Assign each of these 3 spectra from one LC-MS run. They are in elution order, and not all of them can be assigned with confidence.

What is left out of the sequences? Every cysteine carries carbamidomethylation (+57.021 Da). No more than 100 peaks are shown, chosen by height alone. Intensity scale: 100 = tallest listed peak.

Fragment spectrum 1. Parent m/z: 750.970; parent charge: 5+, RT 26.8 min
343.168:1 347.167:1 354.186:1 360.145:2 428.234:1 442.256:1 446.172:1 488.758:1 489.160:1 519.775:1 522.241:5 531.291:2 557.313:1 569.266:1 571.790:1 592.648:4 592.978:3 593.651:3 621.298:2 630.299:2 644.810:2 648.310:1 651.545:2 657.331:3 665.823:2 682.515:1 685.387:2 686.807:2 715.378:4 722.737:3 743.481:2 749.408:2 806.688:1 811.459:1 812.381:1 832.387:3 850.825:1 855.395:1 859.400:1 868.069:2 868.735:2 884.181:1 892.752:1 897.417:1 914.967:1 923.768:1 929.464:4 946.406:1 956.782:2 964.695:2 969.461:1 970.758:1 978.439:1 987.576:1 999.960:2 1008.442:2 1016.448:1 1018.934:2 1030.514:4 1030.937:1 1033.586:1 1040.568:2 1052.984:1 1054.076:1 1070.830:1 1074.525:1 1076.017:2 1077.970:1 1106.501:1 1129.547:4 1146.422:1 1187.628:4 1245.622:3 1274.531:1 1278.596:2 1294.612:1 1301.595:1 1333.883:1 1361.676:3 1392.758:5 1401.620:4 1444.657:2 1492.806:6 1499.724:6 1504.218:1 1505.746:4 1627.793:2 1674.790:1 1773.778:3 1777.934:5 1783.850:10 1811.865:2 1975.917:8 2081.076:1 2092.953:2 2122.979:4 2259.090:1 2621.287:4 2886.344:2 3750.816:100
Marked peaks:
522.241: y(4)
592.648: y(15)(3+)
1030.514: b(8)
1975.917: b(16)
2122.979: b(17)
1301.595: b(21)(2+)
868.069: b(21)(3+)
557.313: y(5)-64
1052.984: b(17)-18(2+)
2886.344: b(24)-17
3750.816: p
592.978: y(15)(3+) 13C
Possible sequences:
1) GKWERPFEVKDTEEEDFHVDQVTTVKVPM[+15.9949]MK | less likely, 30%
2) GKWERPFEVKDTEEEDFHVDQVTTVKVPMM[+15.9949]K | less likely, 25%
These differ only in where the modification sits.
Neutral mass: 3749.814 Da

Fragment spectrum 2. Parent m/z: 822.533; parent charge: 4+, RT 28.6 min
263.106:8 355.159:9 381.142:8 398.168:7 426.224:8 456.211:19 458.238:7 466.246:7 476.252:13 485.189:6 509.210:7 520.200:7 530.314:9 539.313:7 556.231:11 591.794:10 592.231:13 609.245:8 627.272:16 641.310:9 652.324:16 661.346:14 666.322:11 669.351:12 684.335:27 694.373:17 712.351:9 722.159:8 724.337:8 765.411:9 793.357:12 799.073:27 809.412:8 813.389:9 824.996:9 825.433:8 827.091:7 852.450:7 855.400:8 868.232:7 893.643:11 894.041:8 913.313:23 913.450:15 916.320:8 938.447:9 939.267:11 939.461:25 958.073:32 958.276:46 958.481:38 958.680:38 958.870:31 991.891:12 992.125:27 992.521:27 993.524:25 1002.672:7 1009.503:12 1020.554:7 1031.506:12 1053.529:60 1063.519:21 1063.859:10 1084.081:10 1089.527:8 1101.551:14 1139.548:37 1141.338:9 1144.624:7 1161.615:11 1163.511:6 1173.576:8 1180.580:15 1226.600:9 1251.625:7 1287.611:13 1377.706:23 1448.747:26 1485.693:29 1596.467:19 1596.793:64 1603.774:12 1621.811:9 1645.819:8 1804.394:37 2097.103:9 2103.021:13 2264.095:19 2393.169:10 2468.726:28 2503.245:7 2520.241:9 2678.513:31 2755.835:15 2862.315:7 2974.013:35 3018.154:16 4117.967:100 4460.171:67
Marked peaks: nothing assigned
Possible sequences: no reliable match
Neutral mass: 3286.103 Da

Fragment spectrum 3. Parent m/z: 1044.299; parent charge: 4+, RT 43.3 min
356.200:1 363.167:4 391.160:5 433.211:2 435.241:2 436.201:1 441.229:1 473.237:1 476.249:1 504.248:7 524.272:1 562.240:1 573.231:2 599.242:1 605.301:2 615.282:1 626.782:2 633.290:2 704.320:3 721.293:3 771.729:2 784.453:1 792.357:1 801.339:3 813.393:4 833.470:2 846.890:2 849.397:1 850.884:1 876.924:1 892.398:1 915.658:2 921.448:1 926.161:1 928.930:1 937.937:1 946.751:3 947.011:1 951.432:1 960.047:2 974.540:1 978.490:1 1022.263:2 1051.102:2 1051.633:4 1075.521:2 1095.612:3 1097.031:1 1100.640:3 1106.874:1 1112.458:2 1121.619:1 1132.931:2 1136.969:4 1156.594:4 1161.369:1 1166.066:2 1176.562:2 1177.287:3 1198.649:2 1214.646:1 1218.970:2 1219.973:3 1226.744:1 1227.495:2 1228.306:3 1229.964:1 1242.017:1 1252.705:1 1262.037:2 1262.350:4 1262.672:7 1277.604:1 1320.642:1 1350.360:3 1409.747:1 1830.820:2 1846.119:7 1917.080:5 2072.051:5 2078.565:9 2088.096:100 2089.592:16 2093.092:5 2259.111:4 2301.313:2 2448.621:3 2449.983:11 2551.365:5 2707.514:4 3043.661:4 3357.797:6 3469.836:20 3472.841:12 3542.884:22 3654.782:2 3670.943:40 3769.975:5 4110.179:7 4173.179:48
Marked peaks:
1917.080: y(18)
1051.102: y(20)(2+)
1100.640: y(21)(2+)
2301.313: y(22)
2551.365: y(24)
2707.514: y(25)
3670.943: y(33)
391.160: b(4)
504.248: b(5)
633.290: b(6)
704.320: b(7)
1112.458: b(10)
1229.964: b(34)(3+)
615.282: b(6)-18
801.339: b(8)-17
846.890: b(15)-18(2+)
928.930: b(16)-17(2+)
363.167: a(4)
476.249: a(5)
Possible sequences:
1) AGDFLEANYMNLQRSYTVAIAGYALAQM[+15.9949]GRLKGPLLNK | highly likely, 90%
Formula: C186H297N51O54S2
Intensity explained: 19%
Taxon: Homo sapiens
Neutral mass: 4173.167 Da

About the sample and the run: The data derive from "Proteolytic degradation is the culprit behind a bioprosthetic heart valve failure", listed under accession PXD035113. The sample comes from Homo sapiens. The study asks which factors drive structural valve deterioration of bioprosthetic heart valves fixed with ethylene glycol diglycidyl ether (EGDE) instead of glutaraldehyde. Proteomes of EGDE-treated bioprosthetic valves explanted because of structural valve deterioration were compared with native aortic valves excised for calcific aortic valve disease. Protein cleavage by trypsin. Run on maXis.